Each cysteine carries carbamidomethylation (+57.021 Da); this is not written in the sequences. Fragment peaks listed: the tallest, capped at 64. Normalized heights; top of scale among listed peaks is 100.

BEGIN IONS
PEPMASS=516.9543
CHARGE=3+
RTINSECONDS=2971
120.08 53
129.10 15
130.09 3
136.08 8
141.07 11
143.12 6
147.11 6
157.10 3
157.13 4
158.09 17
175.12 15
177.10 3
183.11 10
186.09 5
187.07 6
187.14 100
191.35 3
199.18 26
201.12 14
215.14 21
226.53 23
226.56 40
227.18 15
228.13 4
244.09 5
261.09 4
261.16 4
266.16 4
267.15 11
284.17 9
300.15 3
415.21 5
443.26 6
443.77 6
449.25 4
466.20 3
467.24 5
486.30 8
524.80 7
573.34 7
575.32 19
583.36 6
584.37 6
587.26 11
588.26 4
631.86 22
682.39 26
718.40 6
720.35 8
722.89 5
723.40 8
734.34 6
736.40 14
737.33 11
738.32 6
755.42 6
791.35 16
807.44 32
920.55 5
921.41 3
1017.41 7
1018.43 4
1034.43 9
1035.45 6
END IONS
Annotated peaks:
175.12: y1+ +R
573.34: y4+ +RLE
443.26: y8++
524.80: y9++ +Y
575.32: y10++ +T
631.86: y11++ +L
682.39: y12++ +T
186.09: b2+ +NA
755.42: y7-NH3+
158.09: a2+
136.08: Imm-Y
Peptide call: NATLTYLAAGRLER
Match confidence: firm
Error: -0.6 ppm
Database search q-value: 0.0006
Order taken from the database: N1-A2, L7-G10, R11-E13
Likely co-fragmented peptide: TLADINEGFGDMHK/3 at m/z 516.58, with y1+ 147.11, b2+ 215.14, y2+ 284.17, y3+ 415.21, y5+ 587.26, y7+ 791.35, y9+ 1034.43

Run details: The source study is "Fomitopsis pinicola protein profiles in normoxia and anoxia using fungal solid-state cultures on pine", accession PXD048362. This one is from Fomitopsis pinicola. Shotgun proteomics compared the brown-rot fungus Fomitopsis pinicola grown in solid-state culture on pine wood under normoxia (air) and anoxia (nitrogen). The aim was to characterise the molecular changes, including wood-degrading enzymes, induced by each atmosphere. The digestion used trypsin. Instrument of acquisition: Orbitrap Exploris 480.